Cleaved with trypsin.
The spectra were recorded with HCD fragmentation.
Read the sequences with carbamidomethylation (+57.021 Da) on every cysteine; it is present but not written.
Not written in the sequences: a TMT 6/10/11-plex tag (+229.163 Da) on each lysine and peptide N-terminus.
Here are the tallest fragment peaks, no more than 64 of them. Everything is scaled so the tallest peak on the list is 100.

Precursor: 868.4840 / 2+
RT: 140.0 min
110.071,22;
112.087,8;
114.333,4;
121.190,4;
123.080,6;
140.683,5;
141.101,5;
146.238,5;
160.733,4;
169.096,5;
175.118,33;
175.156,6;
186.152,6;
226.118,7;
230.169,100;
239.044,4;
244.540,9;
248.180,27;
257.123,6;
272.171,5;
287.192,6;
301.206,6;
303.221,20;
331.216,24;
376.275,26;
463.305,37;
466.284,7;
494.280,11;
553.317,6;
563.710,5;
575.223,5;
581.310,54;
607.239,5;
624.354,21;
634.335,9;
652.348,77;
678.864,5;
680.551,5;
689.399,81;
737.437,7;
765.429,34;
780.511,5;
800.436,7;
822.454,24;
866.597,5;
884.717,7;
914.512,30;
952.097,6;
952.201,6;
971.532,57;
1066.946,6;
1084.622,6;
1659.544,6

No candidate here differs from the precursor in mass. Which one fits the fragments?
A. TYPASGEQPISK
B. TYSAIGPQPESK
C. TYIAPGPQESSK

Selected: B, TYSAIGPQPESK. The b and y ions that match come to 4 for A, 12 for B and 4 for C.

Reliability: 99%
Peaks accounted for: 376.275 y1; 463.305 y2; 689.399 y4; 914.512 y6; 971.532 y7; 1084.622 y8; 331.216 b1; 494.280 b2; 581.310 b3; 652.348 b4; 765.429 b5; 822.454 b6; 800.436 y5-NH3; 634.335 b4-H2O; 303.221 a1; 466.284 a2; 553.317 a3; 624.354 a4; 737.437 a5; 226.118 internal-PQ; 230.169 tag ion